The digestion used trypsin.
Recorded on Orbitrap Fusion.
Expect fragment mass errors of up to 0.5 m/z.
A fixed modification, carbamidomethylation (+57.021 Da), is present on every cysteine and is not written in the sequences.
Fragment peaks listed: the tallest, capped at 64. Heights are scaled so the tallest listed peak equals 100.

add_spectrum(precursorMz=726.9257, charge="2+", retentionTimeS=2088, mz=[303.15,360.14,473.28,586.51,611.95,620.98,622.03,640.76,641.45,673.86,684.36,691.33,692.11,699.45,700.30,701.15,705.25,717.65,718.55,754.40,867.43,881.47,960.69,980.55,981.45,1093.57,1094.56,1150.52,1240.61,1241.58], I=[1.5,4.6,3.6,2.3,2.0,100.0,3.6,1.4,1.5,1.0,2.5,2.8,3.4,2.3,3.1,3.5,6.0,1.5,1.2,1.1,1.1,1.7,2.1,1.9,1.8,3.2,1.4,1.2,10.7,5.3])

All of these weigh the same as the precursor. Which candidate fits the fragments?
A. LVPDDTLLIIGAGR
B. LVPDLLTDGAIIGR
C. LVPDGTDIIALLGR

The answer is LVPDDTLLIIGAGR, option A.

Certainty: confident
Interpreted peaks: y3 at 303.15 | y4 at 360.14 | y5 at 473.28 | y6 at 586.51 | y7 at 699.45 | y12 at 1240.61 | y12^2 at 620.98 | b7 at 754.40 | b8 at 867.43 | b9 at 980.55 | b10 at 1093.57 | y12-18^2 at 611.95 | b10+i at 1094.56 | y12+i at 1241.58